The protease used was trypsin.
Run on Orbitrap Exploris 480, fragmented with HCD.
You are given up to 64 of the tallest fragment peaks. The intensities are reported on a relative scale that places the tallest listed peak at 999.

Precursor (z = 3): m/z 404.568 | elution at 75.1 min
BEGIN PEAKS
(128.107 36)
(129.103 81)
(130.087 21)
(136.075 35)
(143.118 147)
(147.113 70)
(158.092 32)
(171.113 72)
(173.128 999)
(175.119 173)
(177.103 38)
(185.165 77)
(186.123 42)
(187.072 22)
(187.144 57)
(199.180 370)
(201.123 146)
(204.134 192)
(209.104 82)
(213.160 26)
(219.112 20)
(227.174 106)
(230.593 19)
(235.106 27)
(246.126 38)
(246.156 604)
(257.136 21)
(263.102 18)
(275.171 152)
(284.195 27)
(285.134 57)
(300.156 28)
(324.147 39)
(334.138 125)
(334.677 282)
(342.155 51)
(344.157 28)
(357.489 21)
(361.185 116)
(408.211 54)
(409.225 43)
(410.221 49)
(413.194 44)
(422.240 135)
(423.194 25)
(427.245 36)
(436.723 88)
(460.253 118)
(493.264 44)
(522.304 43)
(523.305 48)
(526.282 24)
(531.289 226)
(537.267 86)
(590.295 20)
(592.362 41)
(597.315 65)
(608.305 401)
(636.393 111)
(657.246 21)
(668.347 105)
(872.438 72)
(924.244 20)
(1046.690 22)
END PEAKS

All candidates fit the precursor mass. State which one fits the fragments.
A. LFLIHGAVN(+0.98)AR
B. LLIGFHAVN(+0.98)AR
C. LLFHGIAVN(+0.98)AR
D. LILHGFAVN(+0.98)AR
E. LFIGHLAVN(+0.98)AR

LLIGFHAVN(+0.98)AR, option B. Series b and y, matched ions: 5 for A, 12 for B, 7 for C, 9 for D and 5 for E.

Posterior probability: 0.99
Annotation:
158.09: y1-NH3
175.12: y1
199.18: a2
227.17: b2
246.16: y2
284.20: LIG internal
334.68: y6^2+
342.16: GFH internal
344.16: y3-NH3
361.19: y3
408.21: y7^2+
413.19: GFHA internal
436.72: y8^2+
460.25: y4
493.26: y9^2+
531.29: y5
668.35: y6
872.44: y8